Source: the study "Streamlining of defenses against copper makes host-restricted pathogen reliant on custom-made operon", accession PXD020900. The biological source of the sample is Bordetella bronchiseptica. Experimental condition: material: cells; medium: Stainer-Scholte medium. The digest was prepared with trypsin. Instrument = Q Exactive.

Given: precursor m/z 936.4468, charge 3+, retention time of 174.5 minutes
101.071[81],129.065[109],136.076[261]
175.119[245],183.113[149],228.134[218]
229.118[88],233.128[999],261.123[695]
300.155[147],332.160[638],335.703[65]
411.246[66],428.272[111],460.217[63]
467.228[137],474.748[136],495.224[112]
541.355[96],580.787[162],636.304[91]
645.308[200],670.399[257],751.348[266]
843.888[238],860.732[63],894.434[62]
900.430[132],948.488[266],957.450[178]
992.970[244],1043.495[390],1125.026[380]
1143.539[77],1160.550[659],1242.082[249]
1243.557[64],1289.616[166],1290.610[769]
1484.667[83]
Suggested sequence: GAVPYAYTANLGQPDEPDYDEIPRR
Chance of being right: 0.99
Alternative assignments: none close
Calculated monoisotopic mass: 2806.3198 Da
Error: -0.5 ppm
Matched intensity: 86%
Backbone bonds with an ion: 17 of 24
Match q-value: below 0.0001
Protein's organism: Bordetella bronchiseptica
Measured neutral mass: 2806.319 Da
Fragment assignments:
101.071[81] a2,129.065[109] b2,136.076[261] immonium Y
175.119[245] y1,183.113[149] ?,228.134[218] b3
229.118[88] ?,233.128[999] internal PY-CO,261.123[695] internal PY
300.155[147] ?,332.160[638] internal PYA,335.703[65] y5^2
411.246[66] y3-NH3,428.272[111] y3,460.217[63] ?
467.228[137] ?,474.748[136] y7^2,495.224[112] internal PYAY
541.355[96] y4,580.787[162] y9^2,636.304[91] y10-H2O^2
645.308[200] y10^2,670.399[257] y5,751.348[266] y12^2
843.888[238] y14^2,860.732[63] y22^3,894.434[62] b9
900.430[132] y15^2,948.488[266] y7,957.450[178] y16^2
992.970[244] y17^2,1043.495[390] y18^2,1125.026[380] y19^2
1143.539[77] y9-NH3,1160.550[659] ?,1242.082[249] y21^2
1243.557[64] ?,1289.616[166] y10,1290.610[769] y22^2
1484.667[83] y12-NH3